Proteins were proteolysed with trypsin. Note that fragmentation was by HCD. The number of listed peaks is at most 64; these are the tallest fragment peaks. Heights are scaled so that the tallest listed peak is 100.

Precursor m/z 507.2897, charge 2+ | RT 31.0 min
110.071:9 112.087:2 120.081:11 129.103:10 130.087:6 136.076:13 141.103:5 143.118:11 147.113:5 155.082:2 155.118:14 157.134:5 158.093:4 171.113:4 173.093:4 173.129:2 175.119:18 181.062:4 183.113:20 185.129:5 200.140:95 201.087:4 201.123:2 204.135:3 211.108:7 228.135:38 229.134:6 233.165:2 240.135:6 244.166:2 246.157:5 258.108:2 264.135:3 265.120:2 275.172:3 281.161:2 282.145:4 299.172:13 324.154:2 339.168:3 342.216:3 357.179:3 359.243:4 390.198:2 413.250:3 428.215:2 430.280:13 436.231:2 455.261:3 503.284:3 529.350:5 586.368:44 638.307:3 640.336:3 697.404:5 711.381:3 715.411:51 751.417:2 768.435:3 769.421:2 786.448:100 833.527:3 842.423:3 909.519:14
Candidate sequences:
#1 NLAEGVALAR (confident)
Modified residues: none
Precursor mass error: -1.7 ppm
Matched intensity: 72%
Cleavages seen: 8 of 9
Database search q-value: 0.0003
Ions assigned: 112.087 (imm. R-NH3), 143.118 (int. VA-CO), 157.134 (int. LA-CO), 158.093 (y1-NH3), 171.113 (int. VA), 173.093 (int. AE-CO), 175.119 (y1), 185.129 (int. LA), 200.140 (a2), 201.087 (int. AE), 211.108 (b2-NH3), 228.135 (b2), 246.157 (y2), 258.108 (int. AEG), 281.161 (b3-H2O), 282.145 (b3-NH3), 299.172 (b3), 342.216 (y3-NH3), 357.179 (int. AEGV), 359.243 (y3), 413.250 (y4-NH3), 428.215 (b4), 430.280 (y4), 529.350 (y5), 586.368 (y6), 697.404 (y7-H2O), 715.411 (y7), 768.435 (b8), 769.421 (y8-NH3), 786.448 (y8)